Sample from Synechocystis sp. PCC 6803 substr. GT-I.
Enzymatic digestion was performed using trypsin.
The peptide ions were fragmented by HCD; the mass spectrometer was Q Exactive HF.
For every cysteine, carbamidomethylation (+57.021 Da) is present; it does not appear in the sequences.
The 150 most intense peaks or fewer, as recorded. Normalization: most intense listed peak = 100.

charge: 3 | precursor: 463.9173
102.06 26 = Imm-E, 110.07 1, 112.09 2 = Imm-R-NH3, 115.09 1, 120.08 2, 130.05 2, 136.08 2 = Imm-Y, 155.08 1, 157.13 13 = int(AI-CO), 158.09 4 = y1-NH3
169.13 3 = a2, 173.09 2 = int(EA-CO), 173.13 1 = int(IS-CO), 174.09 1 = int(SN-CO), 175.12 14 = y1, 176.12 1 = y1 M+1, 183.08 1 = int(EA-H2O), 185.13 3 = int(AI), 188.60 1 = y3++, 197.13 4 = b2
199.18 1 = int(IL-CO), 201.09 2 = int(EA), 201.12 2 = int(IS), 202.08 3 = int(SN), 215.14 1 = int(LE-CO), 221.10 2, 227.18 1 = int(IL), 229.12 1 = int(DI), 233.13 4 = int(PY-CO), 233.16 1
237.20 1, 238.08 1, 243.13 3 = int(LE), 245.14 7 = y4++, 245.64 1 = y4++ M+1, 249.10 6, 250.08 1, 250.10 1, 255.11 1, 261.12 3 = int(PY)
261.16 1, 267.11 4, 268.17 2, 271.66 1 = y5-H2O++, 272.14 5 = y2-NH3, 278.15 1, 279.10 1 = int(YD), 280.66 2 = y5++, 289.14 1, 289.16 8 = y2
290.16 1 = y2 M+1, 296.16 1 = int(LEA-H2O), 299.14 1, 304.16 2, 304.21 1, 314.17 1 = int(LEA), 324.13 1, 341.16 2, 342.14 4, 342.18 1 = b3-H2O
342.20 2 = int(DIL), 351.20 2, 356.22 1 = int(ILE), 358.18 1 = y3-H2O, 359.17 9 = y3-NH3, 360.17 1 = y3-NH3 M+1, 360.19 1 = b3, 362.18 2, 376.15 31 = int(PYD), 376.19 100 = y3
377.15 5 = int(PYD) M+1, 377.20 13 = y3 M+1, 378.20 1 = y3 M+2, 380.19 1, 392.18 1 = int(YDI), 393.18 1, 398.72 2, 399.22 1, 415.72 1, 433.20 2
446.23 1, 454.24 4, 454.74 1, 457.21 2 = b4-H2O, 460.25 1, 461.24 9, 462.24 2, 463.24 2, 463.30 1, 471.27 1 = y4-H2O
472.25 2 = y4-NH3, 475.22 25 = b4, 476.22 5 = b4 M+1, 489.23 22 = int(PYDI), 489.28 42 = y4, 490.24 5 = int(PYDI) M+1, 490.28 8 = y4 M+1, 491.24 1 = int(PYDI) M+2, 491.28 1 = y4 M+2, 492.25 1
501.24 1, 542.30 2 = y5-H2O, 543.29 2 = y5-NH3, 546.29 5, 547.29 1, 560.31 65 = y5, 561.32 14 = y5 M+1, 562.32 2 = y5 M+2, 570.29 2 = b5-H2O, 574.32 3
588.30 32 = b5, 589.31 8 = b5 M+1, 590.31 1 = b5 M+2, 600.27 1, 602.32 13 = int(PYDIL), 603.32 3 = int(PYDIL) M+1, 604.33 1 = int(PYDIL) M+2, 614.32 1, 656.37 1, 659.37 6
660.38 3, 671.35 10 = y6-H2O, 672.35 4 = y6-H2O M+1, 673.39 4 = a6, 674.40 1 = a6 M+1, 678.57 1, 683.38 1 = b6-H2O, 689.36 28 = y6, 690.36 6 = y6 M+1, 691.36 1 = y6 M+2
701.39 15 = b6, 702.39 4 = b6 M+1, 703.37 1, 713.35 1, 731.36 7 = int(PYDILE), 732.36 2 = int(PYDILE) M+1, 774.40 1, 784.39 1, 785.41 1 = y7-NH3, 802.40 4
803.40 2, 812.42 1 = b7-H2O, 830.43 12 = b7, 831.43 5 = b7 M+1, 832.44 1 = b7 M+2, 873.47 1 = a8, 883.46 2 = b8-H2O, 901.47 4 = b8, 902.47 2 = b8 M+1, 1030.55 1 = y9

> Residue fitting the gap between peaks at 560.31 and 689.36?
Gap of 129.05 observed, consistent with residue mass 129.04 for glutamate (E).

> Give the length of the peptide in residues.
Residues: 12.

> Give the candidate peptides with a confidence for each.
VPYDILEAISNR
Certainty: almost certain, 99%

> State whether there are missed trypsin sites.
No site was missed.

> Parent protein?
GMP synthase [glutamine-hydrolyzing] (guaA, P49057), residues 505 to 516.

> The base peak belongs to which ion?
The annotation at m/z 376.19 is y3, which stands for the last 3 residues (SNR), charge 1+.

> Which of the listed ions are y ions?
y1, y2, y3, y4, y5, y6 and y9.